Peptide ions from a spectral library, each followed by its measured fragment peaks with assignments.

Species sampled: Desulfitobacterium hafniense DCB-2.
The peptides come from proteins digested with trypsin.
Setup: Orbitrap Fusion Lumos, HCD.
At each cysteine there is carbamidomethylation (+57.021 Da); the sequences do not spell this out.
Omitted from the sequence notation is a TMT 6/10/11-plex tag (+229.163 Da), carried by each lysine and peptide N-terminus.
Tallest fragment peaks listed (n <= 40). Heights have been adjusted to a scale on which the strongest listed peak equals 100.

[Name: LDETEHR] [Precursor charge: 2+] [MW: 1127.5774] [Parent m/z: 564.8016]
#MZ	I(rel)	ion
110.072	63	H immonium
112.088	9	R-NH3 immonium
156.078	7
158.094	16	y1-NH3
175.120	100	y1
178.249	25
178.255	42
230.172	54	intact tag
249.100	8	int(EH-H2O)
252.148	11
267.111	7	int(EH)
278.127	11
295.154	20	y2-NH3
312.180	92	y2
315.262	11	a1
343.257	10	b1
458.285	51	b2
534.783	11
542.272	26	y4
556.287	12	p-NH3^2
559.334	12	a3
587.329	29	b3
644.353	7
660.382	15	a4
670.367	8	b4-H2O
671.316	30	y5
688.377	32	b4
745.393	8
773.389	7
786.343	18	y6
789.425	37	a5
799.409	8	b5-H2O
817.420	85	b5
899.427	9
926.489	10
953.439	9
956.448	10
970.465	36
973.475	32
1000.339	7
P(correct): 99%

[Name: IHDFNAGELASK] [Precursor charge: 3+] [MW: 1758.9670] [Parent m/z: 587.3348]
#MZ	I(rel)	ion
110.072	12	H immonium
120.082	20	F immonium
158.094	13
158.119	29
175.120	27
178.252	11
203.141	11
226.665	12
230.172	48	intact tag
240.662	24	b2^2
257.163	19
298.177	50	b3^2
314.174	38	int(ELA)
315.262	12	a1
343.258	24	b1
345.200	13
357.714	28
371.711	26	b4^2
376.279	39	y1
406.223	14
414.736	16
428.733	81	b5^2
463.312	98	y2
464.252	38	b6^2
472.330	19
473.260	20
480.318	25	b2
484.251	12	b7-NH3^2
492.763	38	b7^2
534.350	100	y3
557.285	13	b8^2
559.308	29
568.331	13
595.345	60	b3
647.434	39	y4
742.414	15	b4
833.499	20	y6
856.457	17	b5
984.518	10	b7
1113.559	11	b8
P(correct): 99%

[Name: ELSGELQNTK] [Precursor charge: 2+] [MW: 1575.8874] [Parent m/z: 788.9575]
#MZ	I(rel)	ion
173.151	6
178.253	11
188.161	9
230.172	100	intact tag
331.220	36	a1
359.216	81	b1
376.279	30	y1
444.306	15	a2
472.301	33	b2
477.327	28	y2
531.339	8	a3
559.334	23	b3
591.371	32	y3
616.355	18	b4
702.404	12	y4-NH3
717.404	31	a5
719.431	24	y4
745.399	84	b5
779.952	14	p-H2O^2
780.445	15	p-NH3^2
830.489	10	a6
832.516	25	y5
858.484	38	b6
875.511	10
958.549	8	a7
961.559	6	y6
986.544	35	b7
1018.581	20	y7
1100.587	24	b8
1105.614	31	y8
1201.641	8	b9
1218.698	23	y9
1219.649	6
1347.742	12
1401.761	12
1404.768	8
1418.782	31
1419.779	43
1421.788	23
1422.786	31
P(correct): 99%